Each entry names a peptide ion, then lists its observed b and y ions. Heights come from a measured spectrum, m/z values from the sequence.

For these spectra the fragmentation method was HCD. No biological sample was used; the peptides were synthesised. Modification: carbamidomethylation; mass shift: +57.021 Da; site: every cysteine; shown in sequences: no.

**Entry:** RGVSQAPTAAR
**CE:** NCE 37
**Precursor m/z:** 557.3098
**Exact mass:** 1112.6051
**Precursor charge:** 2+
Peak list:
m/z:175.119; RelativeIntensity:100; id:y1
m/z:214.130; RelativeIntensity:3; id:b2
m/z:246.156; RelativeIntensity:6; id:y2
m/z:300.167; RelativeIntensity:19; id:b6(2+)
m/z:313.198; RelativeIntensity:4; id:b3
m/z:317.193; RelativeIntensity:5; id:y3
m/z:348.693; RelativeIntensity:5; id:b7(2+)
m/z:399.217; RelativeIntensity:7; id:b8(2+)
m/z:400.230; RelativeIntensity:7; id:b4
m/z:401.214; RelativeIntensity:3; id:y8(2+)
m/z:418.241; RelativeIntensity:3; id:y4
m/z:434.735; RelativeIntensity:3; id:b9(2+)
m/z:470.254; RelativeIntensity:2; id:b10(2+)
m/z:515.294; RelativeIntensity:30; id:y5
m/z:528.289; RelativeIntensity:26; id:b5
m/z:586.331; RelativeIntensity:24; id:y6
m/z:599.326; RelativeIntensity:70; id:b6
m/z:696.379; RelativeIntensity:3; id:b7
m/z:714.389; RelativeIntensity:12; id:y7
m/z:797.426; RelativeIntensity:25; id:b8
m/z:801.421; RelativeIntensity:27; id:y8
m/z:868.464; RelativeIntensity:28; id:b9
m/z:900.490; RelativeIntensity:15; id:y9
m/z:939.501; RelativeIntensity:29; id:b10
m/z:957.511; RelativeIntensity:65; id:y10
$$$$

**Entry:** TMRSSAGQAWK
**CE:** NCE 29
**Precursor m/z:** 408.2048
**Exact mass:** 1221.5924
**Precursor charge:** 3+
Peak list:
m/z:147.113; RelativeIntensity:70; id:y1
m/z:282.134; RelativeIntensity:6; id:b5(2+)
m/z:333.192; RelativeIntensity:70; id:y2
m/z:389.197; RelativeIntensity:5; id:b3
m/z:404.229; RelativeIntensity:76; id:y3
m/z:495.759; RelativeIntensity:65; id:y9(2+)
m/z:532.288; RelativeIntensity:14; id:y4
m/z:561.280; RelativeIntensity:100; id:y10(2+)
m/z:563.261; RelativeIntensity:66; id:b5
m/z:589.309; RelativeIntensity:75; id:y5
m/z:634.298; RelativeIntensity:36; id:b6
m/z:660.346; RelativeIntensity:20; id:y6
m/z:691.319; RelativeIntensity:28; id:b7
m/z:819.378; RelativeIntensity:4; id:b8
m/z:890.415; RelativeIntensity:4; id:b9
$$$$

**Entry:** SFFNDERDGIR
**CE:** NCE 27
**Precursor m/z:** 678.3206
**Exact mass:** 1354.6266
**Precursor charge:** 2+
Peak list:
m/z:175.119; RelativeIntensity:33; id:y1
m/z:235.108; RelativeIntensity:15; id:b2
m/z:308.680; RelativeIntensity:5; id:y5(2+)
m/z:345.224; RelativeIntensity:100; id:y3
m/z:373.201; RelativeIntensity:79; id:y6(2+)
m/z:460.251; RelativeIntensity:5; id:y4
m/z:561.270; RelativeIntensity:6; id:y9(2+)
m/z:745.395; RelativeIntensity:6; id:y6
m/z:1011.417; RelativeIntensity:90; id:b8
m/z:1181.522; RelativeIntensity:24; id:b10
$$$$

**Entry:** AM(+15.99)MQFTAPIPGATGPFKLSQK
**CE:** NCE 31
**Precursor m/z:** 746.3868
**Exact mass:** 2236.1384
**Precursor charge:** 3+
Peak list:
m/z:147.113; RelativeIntensity:11; id:y1
m/z:275.171; RelativeIntensity:3; id:y2
m/z:362.203; RelativeIntensity:5; id:y3
m/z:424.255; RelativeIntensity:3; id:y7(2+)
m/z:452.766; RelativeIntensity:4; id:y8(2+)
m/z:475.287; RelativeIntensity:4; id:y4
m/z:478.179; RelativeIntensity:6; id:b4
m/z:503.290; RelativeIntensity:7; id:y9(2+)
m/z:538.809; RelativeIntensity:4; id:y10(2+)
m/z:567.319; RelativeIntensity:3; id:y11(2+)
m/z:615.846; RelativeIntensity:100; id:y12(2+)
m/z:625.247; RelativeIntensity:2; id:b5
m/z:672.388; RelativeIntensity:3; id:y13(2+)
m/z:720.914; RelativeIntensity:20; id:y14(2+)
m/z:756.433; RelativeIntensity:14; id:y15(2+)
m/z:797.332; RelativeIntensity:12; id:b7
m/z:806.956; RelativeIntensity:10; id:y16(2+)
m/z:847.504; RelativeIntensity:6; id:y7
m/z:880.491; RelativeIntensity:11; id:y17(2+)
m/z:904.525; RelativeIntensity:8; id:y8
m/z:1005.573; RelativeIntensity:9; id:y9
m/z:1007.469; RelativeIntensity:5; id:b9
m/z:1133.631; RelativeIntensity:3; id:y11
m/z:1230.684; RelativeIntensity:33; id:y12
m/z:1440.821; RelativeIntensity:4; id:y14
$$$$